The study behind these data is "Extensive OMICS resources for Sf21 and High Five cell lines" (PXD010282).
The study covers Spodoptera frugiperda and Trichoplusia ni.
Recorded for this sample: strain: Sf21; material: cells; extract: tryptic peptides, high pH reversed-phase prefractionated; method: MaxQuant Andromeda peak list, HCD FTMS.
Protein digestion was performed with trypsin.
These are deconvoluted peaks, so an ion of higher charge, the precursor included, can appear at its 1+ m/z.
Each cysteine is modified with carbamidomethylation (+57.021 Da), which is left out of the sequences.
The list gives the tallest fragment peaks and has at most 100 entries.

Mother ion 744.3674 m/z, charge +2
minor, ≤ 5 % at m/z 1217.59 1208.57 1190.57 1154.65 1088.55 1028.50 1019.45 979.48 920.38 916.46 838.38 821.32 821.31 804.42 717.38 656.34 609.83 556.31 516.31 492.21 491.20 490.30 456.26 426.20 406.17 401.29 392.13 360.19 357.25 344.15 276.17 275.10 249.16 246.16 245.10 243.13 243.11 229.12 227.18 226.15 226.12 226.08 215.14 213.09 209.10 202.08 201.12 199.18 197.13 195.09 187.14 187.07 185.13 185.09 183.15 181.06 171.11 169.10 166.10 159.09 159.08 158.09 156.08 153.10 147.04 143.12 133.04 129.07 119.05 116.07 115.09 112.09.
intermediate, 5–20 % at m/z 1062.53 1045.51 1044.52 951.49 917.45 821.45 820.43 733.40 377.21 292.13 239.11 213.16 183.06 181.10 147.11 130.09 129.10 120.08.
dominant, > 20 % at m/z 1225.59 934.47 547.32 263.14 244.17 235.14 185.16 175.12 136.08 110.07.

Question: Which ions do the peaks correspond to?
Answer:
175.12  y1
276.17  y2
377.21  y3
490.30  y4
547.32  y5
733.40  y6
820.43  y7
934.47  y8
1062.53  y9
1225.59  y10
263.14  b2
426.20  b3
158.09  y1-NH3
360.19  y3-NH3
916.46  y8-H2O
917.45  y8-NH3
1044.52  y9-H2O
1045.51  y9-NH3
1208.57  y10-NH3
235.14  a2
143.12  GI-CO internal
171.11  GI internal
187.14  IT-CO internal
197.13  IT-H2O internal
202.08  NS internal
215.14  IT internal
243.11  QN internal
292.13  YQ internal
406.17  YQN internal
112.09  immonium R-NH3
136.08  immonium Y
159.09  immonium W

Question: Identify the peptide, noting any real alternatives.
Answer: YVYQNSWGITTR
Confidence in the match: confident
Next best: nothing close